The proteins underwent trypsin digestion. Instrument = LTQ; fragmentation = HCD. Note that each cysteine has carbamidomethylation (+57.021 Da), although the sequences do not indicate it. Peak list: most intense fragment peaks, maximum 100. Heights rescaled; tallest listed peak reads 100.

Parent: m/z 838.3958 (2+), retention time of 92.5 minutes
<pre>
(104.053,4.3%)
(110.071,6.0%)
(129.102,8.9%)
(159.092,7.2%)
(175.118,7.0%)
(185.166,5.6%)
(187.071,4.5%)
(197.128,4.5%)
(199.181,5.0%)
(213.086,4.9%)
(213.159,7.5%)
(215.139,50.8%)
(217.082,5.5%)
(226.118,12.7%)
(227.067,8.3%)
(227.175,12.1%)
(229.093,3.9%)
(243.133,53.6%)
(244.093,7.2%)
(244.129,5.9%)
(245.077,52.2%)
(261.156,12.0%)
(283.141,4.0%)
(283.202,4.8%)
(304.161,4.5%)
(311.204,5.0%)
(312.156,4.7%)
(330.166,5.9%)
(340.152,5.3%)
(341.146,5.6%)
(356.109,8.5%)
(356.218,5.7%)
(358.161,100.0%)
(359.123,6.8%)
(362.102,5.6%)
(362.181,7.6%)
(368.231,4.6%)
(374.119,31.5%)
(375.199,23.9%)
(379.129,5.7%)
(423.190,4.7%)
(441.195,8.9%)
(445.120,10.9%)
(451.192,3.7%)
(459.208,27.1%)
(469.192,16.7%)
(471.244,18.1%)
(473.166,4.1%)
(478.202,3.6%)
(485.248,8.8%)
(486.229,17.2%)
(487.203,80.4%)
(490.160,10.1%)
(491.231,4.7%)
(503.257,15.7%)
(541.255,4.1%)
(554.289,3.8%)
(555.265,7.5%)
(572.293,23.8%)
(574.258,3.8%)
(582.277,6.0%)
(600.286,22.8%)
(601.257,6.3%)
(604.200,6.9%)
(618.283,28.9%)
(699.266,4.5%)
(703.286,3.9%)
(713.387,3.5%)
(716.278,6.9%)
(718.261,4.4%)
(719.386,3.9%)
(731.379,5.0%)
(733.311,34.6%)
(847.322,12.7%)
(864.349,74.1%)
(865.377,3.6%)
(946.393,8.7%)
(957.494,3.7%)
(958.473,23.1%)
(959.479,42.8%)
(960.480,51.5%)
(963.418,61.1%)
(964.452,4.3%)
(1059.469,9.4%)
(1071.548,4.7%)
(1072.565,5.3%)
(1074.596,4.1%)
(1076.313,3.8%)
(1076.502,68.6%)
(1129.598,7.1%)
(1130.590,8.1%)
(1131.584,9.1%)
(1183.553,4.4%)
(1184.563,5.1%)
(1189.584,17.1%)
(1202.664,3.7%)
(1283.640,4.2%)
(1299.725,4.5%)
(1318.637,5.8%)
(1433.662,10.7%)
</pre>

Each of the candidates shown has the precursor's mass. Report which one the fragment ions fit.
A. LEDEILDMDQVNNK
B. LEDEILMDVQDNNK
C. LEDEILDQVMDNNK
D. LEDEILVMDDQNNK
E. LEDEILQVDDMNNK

Candidate D.

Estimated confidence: very high, 99%
Peak identities: 358.16 -> b3; 487.20 -> b4; 864.35 -> y7; 1076.50 -> y9; 963.42 -> y8; 243.13 -> b2; 245.08 -> internal ED; 215.14 -> a2; 733.31 -> y6; 374.12 -> internal EDE; 618.28 -> y5; 459.21 -> a4; 375.20 -> y3; 572.29 -> a5; 600.29 -> b5; 471.24 -> internal DEIL; 486.23 -> y4-17; 1189.58 -> y10; 469.19 -> b4-18; 503.26 -> y4; 847.32 -> y7-17; 227.18 -> internal IL; 261.16 -> y2; 1433.66 -> y12; 490.16 -> internal MDDQ; 1059.47 -> y9-17; 129.10 -> y1-18; 485.25 -> y4-18; 946.39 -> y8-17; 356.11 -> internal EDE-18; 227.07 -> internal ED-18; 213.16 -> internal LV; 244.09 -> internal DQ; 716.28 -> y6-17; 601.26 -> y5-17; 582.28 -> b5-18; 330.17 -> a3; 244.13 -> y2-17; 1318.64 -> y11; 356.22 -> internal EIL; 185.17 -> internal LV-28; 362.10 -> internal MDD; 217.08 -> internal ED-28; 340.15 -> b3-18; 199.18 -> internal IL-28; 104.05 -> immonium M; 229.09 -> internal NN